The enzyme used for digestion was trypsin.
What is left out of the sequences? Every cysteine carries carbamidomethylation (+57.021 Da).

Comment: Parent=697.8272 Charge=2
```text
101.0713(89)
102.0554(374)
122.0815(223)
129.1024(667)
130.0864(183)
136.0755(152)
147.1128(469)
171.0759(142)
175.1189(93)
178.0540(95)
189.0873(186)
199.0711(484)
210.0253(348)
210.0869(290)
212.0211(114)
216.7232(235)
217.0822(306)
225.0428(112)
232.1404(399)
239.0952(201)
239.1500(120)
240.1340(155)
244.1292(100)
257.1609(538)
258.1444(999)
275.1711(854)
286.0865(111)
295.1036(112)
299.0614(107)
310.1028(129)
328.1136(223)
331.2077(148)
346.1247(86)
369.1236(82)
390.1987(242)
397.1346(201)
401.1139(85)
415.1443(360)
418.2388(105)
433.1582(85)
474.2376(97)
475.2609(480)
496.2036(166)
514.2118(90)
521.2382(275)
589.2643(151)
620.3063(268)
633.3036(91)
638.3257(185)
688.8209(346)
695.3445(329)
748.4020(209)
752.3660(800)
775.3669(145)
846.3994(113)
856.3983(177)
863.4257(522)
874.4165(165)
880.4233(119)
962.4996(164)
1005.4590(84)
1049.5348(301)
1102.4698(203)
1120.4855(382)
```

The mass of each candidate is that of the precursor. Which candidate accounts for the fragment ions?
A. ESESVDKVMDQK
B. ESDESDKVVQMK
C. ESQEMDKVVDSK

A (ESESVDKVMDQK). Number of matched b and y ions: 16 for A, 3 for B and 3 for C.

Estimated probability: 0.99
Annotation: 258.1444 = y2-NH3, 275.1711 = y2, 129.1024 = y1-H2O, 257.1609 = y2-H2O, 863.4257 = y7, 199.0711 = b2-H2O, 147.1128 = y1, 1120.4855 = b10, 102.0554 = a1, 415.1443 = b4-H2O, 688.8209 = parent-H2O^2, 217.0822 = b2, 1049.5348 = y9, 521.2382 = y4, 620.3063 = y5, 390.1987 = y3, 328.1136 = b3-H2O, 748.4020 = y6, 1102.4698 = b10-H2O, 189.0873 = a2, 130.0864 = y1-NH3, 856.3983 = b8-H2O, 874.4165 = b8, 962.4996 = y8, 846.3994 = y7-NH3, 244.1292 = int(DK), 474.2376 = int(DKVM), 633.3036 = y11^2, 514.2118 = b5-H2O, 101.0713 = immonium Q, 346.1247 = b3, 433.1582 = b4, 1005.4590 = b9